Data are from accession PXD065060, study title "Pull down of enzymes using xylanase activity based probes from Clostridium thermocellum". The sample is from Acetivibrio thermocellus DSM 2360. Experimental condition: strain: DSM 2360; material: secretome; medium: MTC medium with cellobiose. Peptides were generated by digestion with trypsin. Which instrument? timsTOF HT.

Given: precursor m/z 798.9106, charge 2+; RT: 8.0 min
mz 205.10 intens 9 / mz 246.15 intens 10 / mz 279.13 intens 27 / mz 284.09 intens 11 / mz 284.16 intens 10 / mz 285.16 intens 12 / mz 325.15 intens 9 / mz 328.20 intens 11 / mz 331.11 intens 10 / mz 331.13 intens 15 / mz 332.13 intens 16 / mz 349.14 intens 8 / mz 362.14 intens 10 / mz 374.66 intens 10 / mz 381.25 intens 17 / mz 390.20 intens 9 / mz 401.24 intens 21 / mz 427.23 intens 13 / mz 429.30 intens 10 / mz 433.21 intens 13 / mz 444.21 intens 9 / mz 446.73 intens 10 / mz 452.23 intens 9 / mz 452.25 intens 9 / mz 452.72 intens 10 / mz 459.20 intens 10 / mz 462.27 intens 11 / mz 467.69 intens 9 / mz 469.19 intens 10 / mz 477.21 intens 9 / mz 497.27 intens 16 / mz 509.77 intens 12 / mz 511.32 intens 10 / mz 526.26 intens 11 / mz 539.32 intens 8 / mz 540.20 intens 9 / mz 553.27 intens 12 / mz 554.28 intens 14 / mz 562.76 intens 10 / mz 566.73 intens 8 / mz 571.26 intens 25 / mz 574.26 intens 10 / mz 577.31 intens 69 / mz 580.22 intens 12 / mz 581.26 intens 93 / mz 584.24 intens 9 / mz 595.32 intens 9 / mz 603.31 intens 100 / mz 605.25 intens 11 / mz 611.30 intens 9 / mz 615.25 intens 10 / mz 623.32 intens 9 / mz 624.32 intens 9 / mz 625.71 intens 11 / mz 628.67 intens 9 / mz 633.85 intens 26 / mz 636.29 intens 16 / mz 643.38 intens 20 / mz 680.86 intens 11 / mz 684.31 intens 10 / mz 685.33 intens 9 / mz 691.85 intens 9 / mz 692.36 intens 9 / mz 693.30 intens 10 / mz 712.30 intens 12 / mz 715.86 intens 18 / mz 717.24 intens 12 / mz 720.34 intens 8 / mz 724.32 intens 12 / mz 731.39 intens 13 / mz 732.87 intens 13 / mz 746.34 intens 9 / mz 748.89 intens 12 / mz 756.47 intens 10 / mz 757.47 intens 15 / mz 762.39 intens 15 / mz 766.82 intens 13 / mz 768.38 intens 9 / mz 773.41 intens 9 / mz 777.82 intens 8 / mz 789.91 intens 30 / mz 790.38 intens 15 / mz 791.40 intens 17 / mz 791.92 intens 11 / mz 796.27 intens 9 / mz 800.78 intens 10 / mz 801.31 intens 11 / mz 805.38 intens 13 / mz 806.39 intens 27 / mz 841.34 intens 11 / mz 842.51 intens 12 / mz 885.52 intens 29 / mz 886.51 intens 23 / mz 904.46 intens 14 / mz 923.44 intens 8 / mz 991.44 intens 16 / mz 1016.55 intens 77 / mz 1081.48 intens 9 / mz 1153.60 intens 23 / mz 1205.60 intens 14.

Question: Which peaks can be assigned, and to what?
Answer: 246.15 -> y2 +AR | 643.38 -> y6 | 756.47 -> y7 +I | 885.52 -> y8 +E | 1016.55 -> y9 +M | 1153.60 -> y10 +H | 577.31 -> y10^2 | 633.85 -> y11^2 +I | 331.13 -> b3 +TND | 444.21 -> b4 +I | 581.26 -> b5 +H | 712.30 -> b6 +M | 841.34 -> b7 +E | 684.31 -> a6 | 789.91 -> precursor-H2O^2

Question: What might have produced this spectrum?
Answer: TNDIHMEIVNLAAR (99%)

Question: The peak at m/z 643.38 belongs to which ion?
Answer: That peak, m/z 643.38, is y6: the last 6 residues (VNLAAR), charge 1+.